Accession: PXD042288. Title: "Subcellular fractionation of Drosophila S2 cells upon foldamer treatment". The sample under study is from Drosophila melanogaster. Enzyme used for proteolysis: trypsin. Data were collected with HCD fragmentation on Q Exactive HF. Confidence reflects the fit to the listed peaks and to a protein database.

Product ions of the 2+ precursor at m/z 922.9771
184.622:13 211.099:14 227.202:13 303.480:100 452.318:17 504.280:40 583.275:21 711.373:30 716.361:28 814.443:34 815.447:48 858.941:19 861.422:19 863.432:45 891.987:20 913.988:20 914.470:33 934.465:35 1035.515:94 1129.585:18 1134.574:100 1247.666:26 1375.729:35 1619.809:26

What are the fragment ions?
504.280 -> y4, 716.361 -> y6 +PD, 863.432 -> y7 +F, 934.465 -> y8 +A, 1035.515 -> y9 +T, 1134.574 -> y10 +V, 1247.666 -> y11 +I, 1375.729 -> y12 +Q, 1619.809 -> y14 +ED, 858.941 -> y15^2 +P, 711.373 -> b6, 1129.585 -> b10, 913.988 -> precursor-H2O^2, 914.470 -> precursor-NH3^2, 583.275 -> int(PEDQI)

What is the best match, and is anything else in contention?
KPEDQIVTAFPDVETR [very strong, 99%]

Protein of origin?
protein-serine/threonine phosphatase (Cg17746, Q9VZS1), residues 197 to 212.